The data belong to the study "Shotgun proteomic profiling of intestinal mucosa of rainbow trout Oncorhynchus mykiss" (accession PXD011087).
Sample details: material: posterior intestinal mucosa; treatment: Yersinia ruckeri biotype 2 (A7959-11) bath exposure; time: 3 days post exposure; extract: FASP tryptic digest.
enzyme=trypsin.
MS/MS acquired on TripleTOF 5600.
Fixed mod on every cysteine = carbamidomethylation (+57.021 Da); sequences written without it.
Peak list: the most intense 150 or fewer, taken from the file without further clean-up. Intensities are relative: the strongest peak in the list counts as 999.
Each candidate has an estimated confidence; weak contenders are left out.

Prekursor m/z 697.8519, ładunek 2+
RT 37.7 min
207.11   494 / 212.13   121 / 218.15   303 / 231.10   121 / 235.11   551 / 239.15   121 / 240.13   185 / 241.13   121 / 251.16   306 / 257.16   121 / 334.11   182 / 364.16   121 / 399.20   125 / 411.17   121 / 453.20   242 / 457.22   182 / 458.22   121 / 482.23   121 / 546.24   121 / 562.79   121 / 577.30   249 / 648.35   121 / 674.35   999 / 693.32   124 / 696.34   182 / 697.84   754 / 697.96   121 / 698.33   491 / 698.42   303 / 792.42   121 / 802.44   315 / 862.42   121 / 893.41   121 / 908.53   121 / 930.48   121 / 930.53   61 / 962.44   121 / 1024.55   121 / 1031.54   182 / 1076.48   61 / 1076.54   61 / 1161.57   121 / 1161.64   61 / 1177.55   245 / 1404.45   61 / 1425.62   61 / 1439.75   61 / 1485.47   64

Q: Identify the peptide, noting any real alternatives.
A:
* SFETQKPPFDAK (confidence 0.99)

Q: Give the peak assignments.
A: y6 at 674.35, b2 at 235.11, a2 at 207.11, y7 at 802.44, y2 at 218.15, y5 at 577.30, b10 at 1177.55, y9 at 1031.54, int. QK at 257.16

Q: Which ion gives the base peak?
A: It is y6 at m/z 674.35: the last 6 residues (PPFDAK), charge 1+.

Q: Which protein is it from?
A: NADPH--cytochrome P450 reductase (POR, A0A060WFB0), residues 321 to 332 (not unique: other genes encoding it, 5).

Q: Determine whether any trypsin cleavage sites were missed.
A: No missed sites.